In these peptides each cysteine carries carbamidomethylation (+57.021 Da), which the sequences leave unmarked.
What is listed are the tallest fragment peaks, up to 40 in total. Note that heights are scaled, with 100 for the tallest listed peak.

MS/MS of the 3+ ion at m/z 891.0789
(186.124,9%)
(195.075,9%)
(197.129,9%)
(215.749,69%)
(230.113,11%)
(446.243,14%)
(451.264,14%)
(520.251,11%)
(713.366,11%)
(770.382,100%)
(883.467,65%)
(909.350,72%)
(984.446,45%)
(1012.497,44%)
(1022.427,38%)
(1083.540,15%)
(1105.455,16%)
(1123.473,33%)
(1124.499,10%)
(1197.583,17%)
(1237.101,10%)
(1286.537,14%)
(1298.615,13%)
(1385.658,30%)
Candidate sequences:
#1 REAYNCDITYSTNAEIGFDYLR: very strong
Mods: only the fixed ones
Calculated mass: 2670.2020 Da
Taxon: Streptococcus mutans
Measured neutral mass: 2670.215 Da
Fragment ions: 451.264 [y3], 520.251 [b4], 713.366 [y5], 770.382 [y6], 883.467 [y7], 909.350 [b7], 1012.497 [y8], 1022.427 [b8], 1083.540 [y9], 1105.455 [b9-18], 1123.473 [b9], 1197.583 [y10], 1286.537 [b10], 1298.615 [y11], 1385.658 [y12]

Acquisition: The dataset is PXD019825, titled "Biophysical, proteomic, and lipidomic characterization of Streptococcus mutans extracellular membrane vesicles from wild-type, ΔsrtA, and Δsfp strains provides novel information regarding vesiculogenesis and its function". Sample organism: Streptococcus mutans serotype C. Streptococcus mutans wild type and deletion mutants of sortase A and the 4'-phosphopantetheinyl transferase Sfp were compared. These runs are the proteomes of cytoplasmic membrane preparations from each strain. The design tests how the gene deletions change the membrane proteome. Sample conditions: material: cytoplasmic membrane; medium: Terleckyj defined medium; genotype: srtA deletion. The enzyme used for digestion was trypsin. Instrument = Q Exactive HF.